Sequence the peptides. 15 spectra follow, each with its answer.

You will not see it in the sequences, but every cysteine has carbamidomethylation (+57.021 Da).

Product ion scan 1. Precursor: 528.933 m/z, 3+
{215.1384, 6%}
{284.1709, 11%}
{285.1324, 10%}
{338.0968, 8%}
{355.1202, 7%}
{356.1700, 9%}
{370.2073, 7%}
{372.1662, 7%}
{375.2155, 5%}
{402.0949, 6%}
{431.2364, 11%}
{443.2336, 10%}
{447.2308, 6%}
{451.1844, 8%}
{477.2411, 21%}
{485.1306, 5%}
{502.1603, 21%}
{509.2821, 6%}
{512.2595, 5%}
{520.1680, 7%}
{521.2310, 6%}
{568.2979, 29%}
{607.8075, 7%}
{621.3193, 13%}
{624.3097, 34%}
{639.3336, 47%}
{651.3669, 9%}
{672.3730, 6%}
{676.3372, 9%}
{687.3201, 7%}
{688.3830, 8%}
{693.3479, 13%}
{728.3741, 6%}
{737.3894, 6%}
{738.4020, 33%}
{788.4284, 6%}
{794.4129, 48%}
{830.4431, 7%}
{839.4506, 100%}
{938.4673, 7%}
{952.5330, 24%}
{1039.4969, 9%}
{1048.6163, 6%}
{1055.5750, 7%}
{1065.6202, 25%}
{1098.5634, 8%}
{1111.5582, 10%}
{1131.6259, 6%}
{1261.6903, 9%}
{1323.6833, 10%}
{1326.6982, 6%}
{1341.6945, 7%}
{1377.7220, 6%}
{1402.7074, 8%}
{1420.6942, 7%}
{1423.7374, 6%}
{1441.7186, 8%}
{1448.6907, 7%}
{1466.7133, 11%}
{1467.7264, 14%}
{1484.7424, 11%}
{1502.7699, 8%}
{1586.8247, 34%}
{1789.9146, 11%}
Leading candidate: ENEM[Oxidation]LITVAHFHK (confidence 99%)
Peak annotations:
ion	m/z
y7	839.4506
y5	639.3336
y6	738.4020
y4	568.2979
y9	1065.6202
y8	952.5330
b4-H2O	502.1603
y3	431.2364
y2	284.1709
y11-H2O	1323.6833
int HF	285.1324
int AHF	356.1700
b3-H2O	355.1202
y11	1341.6945
b4	520.1680
int IT	215.1384
y12^2+	728.3741

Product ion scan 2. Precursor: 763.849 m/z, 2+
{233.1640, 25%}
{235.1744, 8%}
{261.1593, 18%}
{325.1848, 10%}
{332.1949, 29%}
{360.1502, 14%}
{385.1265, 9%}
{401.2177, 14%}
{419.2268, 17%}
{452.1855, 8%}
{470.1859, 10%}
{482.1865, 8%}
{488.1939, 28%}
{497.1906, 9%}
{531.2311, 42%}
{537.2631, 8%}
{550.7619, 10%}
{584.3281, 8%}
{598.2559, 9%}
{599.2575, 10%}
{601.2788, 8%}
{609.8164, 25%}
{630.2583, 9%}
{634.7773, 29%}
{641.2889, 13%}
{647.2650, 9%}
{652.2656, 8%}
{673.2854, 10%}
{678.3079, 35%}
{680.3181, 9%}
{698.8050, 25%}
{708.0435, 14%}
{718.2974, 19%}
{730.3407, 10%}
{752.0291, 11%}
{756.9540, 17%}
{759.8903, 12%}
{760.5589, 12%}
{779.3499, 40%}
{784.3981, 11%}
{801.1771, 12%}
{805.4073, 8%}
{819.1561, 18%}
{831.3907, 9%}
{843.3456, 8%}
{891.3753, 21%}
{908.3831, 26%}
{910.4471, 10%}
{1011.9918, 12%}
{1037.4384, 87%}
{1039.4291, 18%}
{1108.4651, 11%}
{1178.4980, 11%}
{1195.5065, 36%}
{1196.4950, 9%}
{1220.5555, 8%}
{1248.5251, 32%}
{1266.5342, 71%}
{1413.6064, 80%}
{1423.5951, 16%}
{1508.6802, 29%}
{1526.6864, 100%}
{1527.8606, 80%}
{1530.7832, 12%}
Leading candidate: LFASAEETFSHCK (confidence 99%)
Peak annotations:
ion	m/z
parent	1526.6864
y8	1037.4384
y12	1413.6064
y11	1266.5342
y4	531.2311
y6	779.3499
y10	1195.5065
y5	678.3079
y11-H2O	1248.5251
b3	332.1949
y7	908.3831
a2	233.1640
y12-NH3^2+	698.8050
y7-NH3	891.3753
b2	261.1593
b4	419.2268
b4-H2O	401.2177
y10-NH3	1178.4980
y9	1108.4651
b7-H2O	730.3407
b8-H2O	831.3907
y10^2+	598.2559
int SHC	385.1265
b11	1220.5555

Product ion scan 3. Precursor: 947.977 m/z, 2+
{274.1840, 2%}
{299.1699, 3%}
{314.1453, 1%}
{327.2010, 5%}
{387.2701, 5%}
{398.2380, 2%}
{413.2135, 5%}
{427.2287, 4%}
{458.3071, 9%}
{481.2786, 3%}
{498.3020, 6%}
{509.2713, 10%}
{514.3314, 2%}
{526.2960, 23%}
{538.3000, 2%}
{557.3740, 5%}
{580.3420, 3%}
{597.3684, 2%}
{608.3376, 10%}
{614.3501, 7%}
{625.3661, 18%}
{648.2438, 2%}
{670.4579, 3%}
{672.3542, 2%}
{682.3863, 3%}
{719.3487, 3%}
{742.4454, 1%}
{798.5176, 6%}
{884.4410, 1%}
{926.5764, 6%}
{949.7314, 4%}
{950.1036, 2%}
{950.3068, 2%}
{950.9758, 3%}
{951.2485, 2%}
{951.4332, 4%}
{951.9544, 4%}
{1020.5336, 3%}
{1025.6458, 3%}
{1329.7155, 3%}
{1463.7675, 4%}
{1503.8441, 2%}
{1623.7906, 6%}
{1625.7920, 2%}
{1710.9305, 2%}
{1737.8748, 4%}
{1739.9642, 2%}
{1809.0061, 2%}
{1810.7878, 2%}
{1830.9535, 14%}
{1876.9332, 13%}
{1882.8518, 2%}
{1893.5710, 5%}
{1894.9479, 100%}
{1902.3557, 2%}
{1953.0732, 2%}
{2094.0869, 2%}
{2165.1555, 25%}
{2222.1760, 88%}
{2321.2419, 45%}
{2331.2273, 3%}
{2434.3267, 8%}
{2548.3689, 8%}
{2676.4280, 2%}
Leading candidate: GTLCSM[Oxidation]GM[Oxidation]VQQLVALVR (confidence 90%)
Peak annotations:
ion	m/z
parent	1894.9479
y4	458.3071
y7	798.5176
y8	926.5764
y14	1623.7906
y3	387.2701
y5	557.3740
y13	1463.7675
y9	1025.6458
y6	670.4579
y2	274.1840
b6-H2O	648.2438

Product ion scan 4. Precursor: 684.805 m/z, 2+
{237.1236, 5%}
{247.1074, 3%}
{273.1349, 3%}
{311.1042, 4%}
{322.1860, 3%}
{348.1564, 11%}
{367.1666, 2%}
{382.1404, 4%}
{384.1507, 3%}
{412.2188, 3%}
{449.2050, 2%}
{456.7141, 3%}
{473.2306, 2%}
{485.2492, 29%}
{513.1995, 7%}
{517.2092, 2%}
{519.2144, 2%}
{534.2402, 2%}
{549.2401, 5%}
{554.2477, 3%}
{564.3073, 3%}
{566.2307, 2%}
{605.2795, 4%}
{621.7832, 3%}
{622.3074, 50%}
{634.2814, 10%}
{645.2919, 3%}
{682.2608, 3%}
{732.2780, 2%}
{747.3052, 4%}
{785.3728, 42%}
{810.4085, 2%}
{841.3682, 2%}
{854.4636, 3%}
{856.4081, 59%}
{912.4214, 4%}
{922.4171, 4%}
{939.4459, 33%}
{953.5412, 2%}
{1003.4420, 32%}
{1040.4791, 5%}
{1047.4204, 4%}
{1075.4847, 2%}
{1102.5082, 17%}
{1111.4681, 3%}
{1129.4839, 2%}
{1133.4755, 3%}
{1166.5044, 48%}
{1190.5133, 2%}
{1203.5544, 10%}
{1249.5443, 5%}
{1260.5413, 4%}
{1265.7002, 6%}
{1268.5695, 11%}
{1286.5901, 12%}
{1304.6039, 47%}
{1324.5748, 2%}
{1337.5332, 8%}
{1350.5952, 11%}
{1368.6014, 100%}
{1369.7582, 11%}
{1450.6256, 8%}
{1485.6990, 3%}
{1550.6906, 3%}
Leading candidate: TTYM[Oxidation]AYHYFR (confidence 99%)
Peak annotations:
ion	m/z
parent	1368.6014
y6	856.4081
y4	622.3074
y8	1166.5044
y5	785.3728
y7-CH4SO	939.4459
y7	1003.4420
y3	485.2492
y8-CH4SO	1102.5082
b3-H2O	348.1564
y9-CH4SO	1203.5544
y9^2+	634.2814
b4	513.1995
y9-H2O	1249.5443
b6	747.3052
y4-NH3	605.2795
int YM[Oxidation]	311.1042
b8	1047.4204
int YM[Oxidation]A	382.1404
y2	322.1860
b5-H2O	566.2307
b4-CH4SO	449.2050

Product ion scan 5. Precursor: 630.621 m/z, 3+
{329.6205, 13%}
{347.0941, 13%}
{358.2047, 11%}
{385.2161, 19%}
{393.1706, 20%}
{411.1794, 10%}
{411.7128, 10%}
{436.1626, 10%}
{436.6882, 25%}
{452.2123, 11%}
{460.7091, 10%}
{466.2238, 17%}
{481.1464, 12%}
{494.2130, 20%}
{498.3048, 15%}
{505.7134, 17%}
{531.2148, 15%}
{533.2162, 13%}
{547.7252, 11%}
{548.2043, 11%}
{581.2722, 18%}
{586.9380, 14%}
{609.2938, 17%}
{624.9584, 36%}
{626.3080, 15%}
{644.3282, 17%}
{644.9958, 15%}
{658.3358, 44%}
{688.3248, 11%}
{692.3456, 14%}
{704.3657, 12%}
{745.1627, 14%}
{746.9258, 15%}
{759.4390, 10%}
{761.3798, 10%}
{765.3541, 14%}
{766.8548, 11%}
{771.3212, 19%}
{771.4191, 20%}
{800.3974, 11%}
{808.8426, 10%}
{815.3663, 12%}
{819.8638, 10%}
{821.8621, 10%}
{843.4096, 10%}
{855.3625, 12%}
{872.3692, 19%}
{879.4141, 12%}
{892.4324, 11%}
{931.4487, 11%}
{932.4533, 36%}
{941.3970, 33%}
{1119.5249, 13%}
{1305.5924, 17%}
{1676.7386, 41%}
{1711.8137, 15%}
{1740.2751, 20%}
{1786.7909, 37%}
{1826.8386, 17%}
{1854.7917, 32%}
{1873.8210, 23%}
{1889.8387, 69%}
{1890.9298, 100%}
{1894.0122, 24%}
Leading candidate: NVM[Oxidation]HLCTSCLCIHTK (confidence 99%)
Peak annotations:
ion	m/z
parent	1889.8387
y5	658.3358
y13	1676.7386
b8-H2O	941.3970
b7^2+	436.6882
y6	771.4191
b6	771.3212
b7	872.3692
y3	385.2161
y7^2+	466.2238
y4	498.3048
y14-CH4SO	1711.8137
y12^2+	765.3541
y9	1119.5249
b7-NH3	855.3625
y14-H2O^2+	879.4141
y7	931.4487
y11-NH3^2+	688.3248
b13^2+	821.8621
int HLC	411.1794

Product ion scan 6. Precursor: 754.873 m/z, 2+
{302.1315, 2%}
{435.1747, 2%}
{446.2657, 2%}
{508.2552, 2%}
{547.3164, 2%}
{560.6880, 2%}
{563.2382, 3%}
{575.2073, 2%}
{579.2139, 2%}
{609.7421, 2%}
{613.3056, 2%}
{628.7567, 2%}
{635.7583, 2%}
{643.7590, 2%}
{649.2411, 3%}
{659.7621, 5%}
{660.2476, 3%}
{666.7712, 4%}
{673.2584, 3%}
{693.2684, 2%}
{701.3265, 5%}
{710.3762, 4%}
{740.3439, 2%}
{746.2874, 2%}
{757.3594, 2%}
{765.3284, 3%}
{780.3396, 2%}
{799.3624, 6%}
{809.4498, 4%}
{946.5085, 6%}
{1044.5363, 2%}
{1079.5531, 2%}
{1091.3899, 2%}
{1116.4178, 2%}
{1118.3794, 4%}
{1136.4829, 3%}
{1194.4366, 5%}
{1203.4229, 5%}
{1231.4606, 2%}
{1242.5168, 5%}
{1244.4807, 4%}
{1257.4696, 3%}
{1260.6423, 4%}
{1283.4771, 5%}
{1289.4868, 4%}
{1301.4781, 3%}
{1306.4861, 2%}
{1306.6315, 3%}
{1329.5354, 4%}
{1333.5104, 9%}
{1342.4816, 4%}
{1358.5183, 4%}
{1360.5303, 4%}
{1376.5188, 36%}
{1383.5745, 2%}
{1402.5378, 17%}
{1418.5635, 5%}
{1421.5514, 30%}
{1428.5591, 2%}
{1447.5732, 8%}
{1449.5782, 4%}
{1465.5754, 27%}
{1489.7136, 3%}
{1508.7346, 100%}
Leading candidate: [Gln->pyro-Glu]-QHWQHVYTAVTR (confidence 90%)
Peak annotations:
ion	m/z
parent	1508.7346
y8	946.5085
b6	799.3624
y10	1260.6423
y6	710.3762
y7	809.4498
b4	563.2382
b3	435.1747
y5	547.3164
y4	446.2657

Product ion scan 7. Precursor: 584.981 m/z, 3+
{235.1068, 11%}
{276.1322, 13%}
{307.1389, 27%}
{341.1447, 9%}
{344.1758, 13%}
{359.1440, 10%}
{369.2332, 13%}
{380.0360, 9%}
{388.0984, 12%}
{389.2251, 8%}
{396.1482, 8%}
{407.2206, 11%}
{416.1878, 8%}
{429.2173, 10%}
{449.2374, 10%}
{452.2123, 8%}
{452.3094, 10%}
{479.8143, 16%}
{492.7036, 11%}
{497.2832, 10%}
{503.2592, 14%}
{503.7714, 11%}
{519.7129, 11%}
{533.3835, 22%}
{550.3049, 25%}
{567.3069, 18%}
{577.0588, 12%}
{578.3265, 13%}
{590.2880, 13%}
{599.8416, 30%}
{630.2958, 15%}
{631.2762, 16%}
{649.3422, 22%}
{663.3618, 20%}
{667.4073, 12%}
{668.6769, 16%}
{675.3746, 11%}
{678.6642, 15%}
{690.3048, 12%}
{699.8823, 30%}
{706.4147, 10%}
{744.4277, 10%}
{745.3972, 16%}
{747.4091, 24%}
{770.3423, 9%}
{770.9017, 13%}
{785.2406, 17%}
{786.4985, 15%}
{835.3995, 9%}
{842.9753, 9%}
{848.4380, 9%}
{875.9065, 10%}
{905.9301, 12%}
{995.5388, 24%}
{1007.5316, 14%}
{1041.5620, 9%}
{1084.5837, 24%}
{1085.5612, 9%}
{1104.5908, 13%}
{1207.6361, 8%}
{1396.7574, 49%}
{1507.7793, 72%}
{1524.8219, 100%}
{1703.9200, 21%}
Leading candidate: DIQAQIHSIVELVCK (confidence 90%)
Peak annotations:
ion	m/z
y13	1524.8219
y13-NH3	1507.7793
y12	1396.7574
y2	307.1389
y6	747.4091
y9	1084.5837
y11^2+	663.3618
b9^2+	503.7714

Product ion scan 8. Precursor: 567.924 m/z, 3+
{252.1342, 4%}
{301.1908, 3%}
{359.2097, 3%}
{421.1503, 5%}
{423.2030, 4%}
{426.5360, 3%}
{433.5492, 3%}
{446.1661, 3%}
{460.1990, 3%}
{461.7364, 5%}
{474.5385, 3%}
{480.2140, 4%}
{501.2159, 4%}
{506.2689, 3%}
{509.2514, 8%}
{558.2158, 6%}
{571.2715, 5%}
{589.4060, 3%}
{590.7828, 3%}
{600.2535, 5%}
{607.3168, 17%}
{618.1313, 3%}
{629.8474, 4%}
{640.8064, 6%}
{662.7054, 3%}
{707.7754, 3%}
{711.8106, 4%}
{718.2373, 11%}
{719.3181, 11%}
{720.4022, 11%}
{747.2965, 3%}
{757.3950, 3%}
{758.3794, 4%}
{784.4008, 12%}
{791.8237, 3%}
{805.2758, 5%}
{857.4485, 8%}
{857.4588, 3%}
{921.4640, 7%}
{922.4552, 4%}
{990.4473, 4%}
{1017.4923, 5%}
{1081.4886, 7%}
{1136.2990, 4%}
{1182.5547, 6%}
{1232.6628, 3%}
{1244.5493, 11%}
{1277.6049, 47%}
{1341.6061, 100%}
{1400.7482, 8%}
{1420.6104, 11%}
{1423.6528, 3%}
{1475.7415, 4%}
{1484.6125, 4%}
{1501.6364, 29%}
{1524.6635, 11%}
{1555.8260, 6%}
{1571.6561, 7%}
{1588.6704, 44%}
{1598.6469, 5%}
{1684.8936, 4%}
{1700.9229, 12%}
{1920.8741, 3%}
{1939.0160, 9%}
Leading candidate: ISCPYCHITFTM[Oxidation]R (confidence 99%)
Peak annotations:
ion	m/z
y10	1341.6061
y10-CH4SO	1277.6049
y12	1588.6704
y11	1501.6364
y5-CH4SO	607.3168
y6	784.4008
y9	1244.5493
y12-CH4SO	1524.6635
y6-CH4SO	720.4022
y7	921.4640
y12-NH3	1571.6561
y8	1081.4886
int PYCH	558.2158
int CPY	421.1503
y8-CH4SO	1017.4923
y11^3+	501.2159
y11-NH3	1484.6125
y3	423.2030
y7-CH4SO	857.4588
y4-CH4SO	506.2689

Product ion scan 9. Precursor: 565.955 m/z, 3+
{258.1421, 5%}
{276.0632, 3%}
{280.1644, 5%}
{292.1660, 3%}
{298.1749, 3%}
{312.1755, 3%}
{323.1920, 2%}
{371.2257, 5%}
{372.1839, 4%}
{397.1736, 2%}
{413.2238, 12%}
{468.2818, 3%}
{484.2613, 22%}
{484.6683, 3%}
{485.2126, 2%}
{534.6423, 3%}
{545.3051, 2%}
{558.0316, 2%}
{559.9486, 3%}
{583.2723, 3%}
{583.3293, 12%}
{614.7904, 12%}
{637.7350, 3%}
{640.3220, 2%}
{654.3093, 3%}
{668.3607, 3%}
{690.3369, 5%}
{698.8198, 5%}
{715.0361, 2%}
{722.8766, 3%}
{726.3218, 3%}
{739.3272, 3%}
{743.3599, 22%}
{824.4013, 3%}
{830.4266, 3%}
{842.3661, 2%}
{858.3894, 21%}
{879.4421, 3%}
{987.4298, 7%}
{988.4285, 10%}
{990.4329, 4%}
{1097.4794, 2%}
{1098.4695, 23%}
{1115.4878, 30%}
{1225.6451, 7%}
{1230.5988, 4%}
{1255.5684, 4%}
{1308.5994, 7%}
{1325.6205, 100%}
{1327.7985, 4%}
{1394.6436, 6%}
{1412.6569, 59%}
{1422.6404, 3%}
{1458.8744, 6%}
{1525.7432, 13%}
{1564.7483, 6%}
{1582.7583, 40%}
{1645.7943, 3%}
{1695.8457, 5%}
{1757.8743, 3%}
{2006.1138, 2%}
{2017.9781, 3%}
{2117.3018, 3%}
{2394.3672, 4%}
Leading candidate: LGLSPLQEDCVATHR (confidence 99%)
Peak annotations:
ion	m/z
y11	1325.6205
y12	1412.6569
y14	1582.7583
y9	1115.4878
y9-NH3	1098.4695
y6	743.3599
y4	484.2613
y7	858.3894
y13	1525.7432
y3	413.2238
y10^2+	614.7904
y5	583.3293
y11-NH3	1308.5994
y8	987.4298
y12-H2O	1394.6436
y14-H2O	1564.7483
b4	371.2257
int LSP-H2O	280.1644
parent	1695.8457
int GLS	258.1421
y6^2+	372.1839
int PLQED	583.2723
y11-H2O^2+	654.3093
b5	468.2818
int LSP	298.1749
parent-H2O^3+	559.9486
y5^2+	292.1660
int DC	276.0632
y2	312.1755
y9-H2O	1097.4794
y8-H2O^2+	485.2126

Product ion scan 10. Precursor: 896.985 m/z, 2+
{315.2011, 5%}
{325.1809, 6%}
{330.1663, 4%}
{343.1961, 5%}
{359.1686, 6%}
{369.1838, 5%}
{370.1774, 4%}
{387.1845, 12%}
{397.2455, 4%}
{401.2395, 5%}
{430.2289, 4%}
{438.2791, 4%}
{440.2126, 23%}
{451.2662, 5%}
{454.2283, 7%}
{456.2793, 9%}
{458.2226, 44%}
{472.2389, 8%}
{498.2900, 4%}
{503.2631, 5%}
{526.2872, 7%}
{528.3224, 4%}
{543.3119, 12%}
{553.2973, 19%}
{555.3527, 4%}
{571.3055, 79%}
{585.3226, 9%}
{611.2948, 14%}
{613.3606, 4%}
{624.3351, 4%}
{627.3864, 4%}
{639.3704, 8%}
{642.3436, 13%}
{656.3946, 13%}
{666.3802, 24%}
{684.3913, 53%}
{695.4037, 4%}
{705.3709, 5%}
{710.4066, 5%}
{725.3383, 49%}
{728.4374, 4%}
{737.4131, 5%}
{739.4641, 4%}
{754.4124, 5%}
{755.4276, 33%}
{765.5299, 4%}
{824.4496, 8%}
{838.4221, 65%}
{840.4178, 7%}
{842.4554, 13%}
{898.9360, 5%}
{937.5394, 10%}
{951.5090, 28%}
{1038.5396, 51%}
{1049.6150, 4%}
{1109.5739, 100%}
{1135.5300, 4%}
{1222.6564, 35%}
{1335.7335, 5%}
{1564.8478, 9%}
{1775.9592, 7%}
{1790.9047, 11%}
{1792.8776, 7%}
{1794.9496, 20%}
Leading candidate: EVTGALIASLINCYIR (confidence 99%)
Peak annotations:
ion	m/z
y9	1109.5739
b6	571.3055
y6	838.4221
b7	684.3913
y8	1038.5396
y5	725.3383
b5	458.2226
y10	1222.6564
b8	755.4276
y7	951.5090
b7-H2O	666.3802
b5-H2O	440.2126
b6-H2O	553.2973
y4	611.2948
a7	656.3946
b9	842.4554
b4	387.1845
a6	543.3119
b10-H2O	937.5394
y14	1564.8478
b9-H2O	824.4496
y11	1335.7335
b8-H2O	737.4131
y3	451.2662
int TGAL	343.1961
a5	430.2289
b3	330.1663

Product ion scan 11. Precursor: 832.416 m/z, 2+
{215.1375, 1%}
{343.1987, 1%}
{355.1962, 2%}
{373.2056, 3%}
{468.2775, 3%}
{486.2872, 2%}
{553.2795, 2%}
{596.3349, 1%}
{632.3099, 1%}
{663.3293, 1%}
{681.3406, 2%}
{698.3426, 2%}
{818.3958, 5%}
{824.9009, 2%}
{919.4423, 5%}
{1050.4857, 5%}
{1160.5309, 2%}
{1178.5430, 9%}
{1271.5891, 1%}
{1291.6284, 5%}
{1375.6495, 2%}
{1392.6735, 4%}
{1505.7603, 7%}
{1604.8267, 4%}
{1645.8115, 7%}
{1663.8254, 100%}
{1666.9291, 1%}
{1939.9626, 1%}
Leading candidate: SALTIQMTHQCFVK (confidence 99%)
Peak annotations:
ion	m/z
parent	1663.8254
y9	1178.5430
y12	1505.7603
y10	1291.6284
y6	818.3958
y7	919.4423
y8	1050.4857
y11	1392.6735
b4	373.2056
b5-H2O	468.2775
y4	553.2795
y9-H2O	1160.5309
b5	486.2872
y11-NH3	1375.6495
b4-H2O	355.1962
y5	681.3406
b11	1271.5891
b6-H2O	596.3349
int TIQ	343.1987

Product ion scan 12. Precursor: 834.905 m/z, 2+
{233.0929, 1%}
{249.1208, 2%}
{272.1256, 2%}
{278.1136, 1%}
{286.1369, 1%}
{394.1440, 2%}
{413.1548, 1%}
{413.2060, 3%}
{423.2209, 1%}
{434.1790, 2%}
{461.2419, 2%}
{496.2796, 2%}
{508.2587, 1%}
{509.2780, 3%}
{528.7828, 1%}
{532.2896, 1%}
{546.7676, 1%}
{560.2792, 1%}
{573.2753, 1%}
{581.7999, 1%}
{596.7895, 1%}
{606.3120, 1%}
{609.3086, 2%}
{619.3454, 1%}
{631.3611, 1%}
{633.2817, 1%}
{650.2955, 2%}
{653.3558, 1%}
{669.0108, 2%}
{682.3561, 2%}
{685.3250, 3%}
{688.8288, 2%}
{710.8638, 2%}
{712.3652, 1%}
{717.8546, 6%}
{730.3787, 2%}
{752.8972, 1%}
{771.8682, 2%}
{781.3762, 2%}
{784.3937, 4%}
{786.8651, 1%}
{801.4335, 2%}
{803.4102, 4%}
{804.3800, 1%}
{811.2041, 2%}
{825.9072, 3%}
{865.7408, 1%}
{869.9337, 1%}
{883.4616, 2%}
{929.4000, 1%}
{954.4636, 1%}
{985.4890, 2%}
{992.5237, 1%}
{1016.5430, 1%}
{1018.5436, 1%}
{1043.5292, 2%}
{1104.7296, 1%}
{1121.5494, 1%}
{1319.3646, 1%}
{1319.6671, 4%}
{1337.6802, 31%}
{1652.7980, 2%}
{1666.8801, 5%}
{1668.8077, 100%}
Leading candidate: YAAELHVVHWNSDK (confidence 90%)
Peak annotations:
ion	m/z
parent	1668.8077
y12^2+	717.8546
b7	784.3937
parent-H2O^2+	825.9072
b6	685.3250
b8	883.4616
y10-NH3^2+	609.3086
y9	1121.5494

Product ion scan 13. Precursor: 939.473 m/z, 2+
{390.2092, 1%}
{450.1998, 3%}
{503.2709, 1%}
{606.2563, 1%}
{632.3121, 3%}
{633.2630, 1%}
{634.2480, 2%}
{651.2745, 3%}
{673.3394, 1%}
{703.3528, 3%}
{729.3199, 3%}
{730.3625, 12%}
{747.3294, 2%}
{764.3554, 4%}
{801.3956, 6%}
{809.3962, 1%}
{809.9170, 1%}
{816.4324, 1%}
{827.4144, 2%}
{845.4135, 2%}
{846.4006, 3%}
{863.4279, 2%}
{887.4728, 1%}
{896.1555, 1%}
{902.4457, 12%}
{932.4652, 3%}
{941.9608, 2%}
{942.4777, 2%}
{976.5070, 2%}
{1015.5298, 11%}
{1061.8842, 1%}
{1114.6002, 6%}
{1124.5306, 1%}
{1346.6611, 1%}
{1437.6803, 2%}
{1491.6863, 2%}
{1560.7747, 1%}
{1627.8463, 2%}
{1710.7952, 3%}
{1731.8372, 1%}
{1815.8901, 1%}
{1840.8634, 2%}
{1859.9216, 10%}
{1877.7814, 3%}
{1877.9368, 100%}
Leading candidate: SYQANSLVITAGPWTNR (confidence 99%)
Peak annotations:
ion	m/z
parent	1877.9368
y8	902.4457
y6	730.3625
y9	1015.5298
y7	801.3956
y10	1114.6002
b7	764.3554
b8-NH3	846.4006
b6	651.2745
b4	450.1998
b9	976.5070
b8	863.4279
b7-NH3	747.3294
y15	1627.8463
b6-NH3	634.2480
b8-H2O	845.4135
y5	673.3394
y3	390.2092
b6-H2O	633.2630

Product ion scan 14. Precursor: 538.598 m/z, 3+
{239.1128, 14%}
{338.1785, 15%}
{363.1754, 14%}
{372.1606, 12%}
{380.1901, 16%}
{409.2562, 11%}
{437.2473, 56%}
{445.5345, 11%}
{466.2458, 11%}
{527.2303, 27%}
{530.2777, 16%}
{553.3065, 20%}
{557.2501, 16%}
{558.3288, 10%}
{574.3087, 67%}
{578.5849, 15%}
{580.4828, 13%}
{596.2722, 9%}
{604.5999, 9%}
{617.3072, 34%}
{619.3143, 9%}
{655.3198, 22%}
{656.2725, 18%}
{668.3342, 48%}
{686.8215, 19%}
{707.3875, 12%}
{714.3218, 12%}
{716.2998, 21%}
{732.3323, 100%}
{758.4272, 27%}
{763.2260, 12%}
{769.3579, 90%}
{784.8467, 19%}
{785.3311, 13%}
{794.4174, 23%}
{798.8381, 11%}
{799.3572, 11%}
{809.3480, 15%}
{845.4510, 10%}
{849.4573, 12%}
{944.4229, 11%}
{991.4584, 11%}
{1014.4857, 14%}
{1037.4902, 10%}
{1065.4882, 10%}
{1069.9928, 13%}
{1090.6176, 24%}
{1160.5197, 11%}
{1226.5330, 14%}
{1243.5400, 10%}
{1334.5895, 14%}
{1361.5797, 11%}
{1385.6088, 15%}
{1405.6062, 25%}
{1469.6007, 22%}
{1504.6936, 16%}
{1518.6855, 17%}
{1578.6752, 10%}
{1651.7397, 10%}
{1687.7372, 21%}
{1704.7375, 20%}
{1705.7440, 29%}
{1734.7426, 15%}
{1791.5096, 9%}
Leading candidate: LEHQFNIDSM[Oxidation]VHK (confidence 99%)
Peak annotations:
ion	m/z
y6	732.3323
b6	769.3579
y6-CH4SO	668.3342
y5	617.3072
b5	655.3198
y5-CH4SO	553.3065
b3	380.1901
y4	530.2777
y6-H2O	714.3218

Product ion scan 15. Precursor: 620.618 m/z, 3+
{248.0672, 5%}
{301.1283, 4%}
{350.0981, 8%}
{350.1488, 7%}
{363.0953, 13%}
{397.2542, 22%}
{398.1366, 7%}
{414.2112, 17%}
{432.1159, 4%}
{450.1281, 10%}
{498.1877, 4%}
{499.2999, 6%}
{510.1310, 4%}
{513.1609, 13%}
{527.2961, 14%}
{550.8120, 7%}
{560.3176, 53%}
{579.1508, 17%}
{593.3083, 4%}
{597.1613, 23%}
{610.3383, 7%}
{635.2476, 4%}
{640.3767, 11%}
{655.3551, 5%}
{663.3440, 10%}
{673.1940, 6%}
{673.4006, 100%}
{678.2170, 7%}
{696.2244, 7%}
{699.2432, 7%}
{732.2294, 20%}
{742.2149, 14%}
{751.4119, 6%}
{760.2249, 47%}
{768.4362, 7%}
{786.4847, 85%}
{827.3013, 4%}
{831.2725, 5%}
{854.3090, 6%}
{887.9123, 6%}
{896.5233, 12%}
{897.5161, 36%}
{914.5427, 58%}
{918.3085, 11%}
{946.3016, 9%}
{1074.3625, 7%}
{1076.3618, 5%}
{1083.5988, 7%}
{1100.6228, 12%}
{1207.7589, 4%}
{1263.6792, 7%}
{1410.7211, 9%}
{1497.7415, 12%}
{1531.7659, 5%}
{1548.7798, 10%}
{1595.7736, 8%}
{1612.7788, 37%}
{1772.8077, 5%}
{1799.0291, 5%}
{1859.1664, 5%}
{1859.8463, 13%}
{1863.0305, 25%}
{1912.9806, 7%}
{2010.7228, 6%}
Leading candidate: SCDSM[Oxidation]YWQILYHIK (confidence 99%)
Peak annotations:
ion	m/z
y5	673.4006
y6	786.4847
y7	914.5427
y4	560.3176
b6	760.2249
y12	1612.7788
y7-NH3	897.5161
b5	597.1613
y3	397.2542
a6	732.2294
b5-H2O	579.1508
int LYH	414.2112
int ILYH	527.2961
b6-H2O	742.2149
parent	1859.8463
b3	363.0953
int DSM[Oxidation]Y	513.1609
y11	1497.7415
y8	1100.6228
a7	918.3085
y12-CH4SO	1548.7798
b4	450.1281
b7	946.3016
y10	1410.7211
int DSM[Oxidation]	350.0981
b8	1074.3625
int SM[Oxidation]Y	398.1366
y8^2+	550.8120
b6-CH4SO	696.2244
y9	1263.6792
y8-NH3	1083.5988
int YW	350.1488
y13	1772.8077
b2	248.0672
int YH	301.1283
b4-H2O	432.1159
int CDSM[Oxidation]	510.1310

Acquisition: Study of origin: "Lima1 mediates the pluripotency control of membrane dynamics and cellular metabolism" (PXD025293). Origin (species): Mus musculus. The proteins had been digested by trypsin. What were the spectra measured on? timsTOF Pro. Peaks come from MaxQuant's processed lists, in which most multiply charged fragments are given as 1+.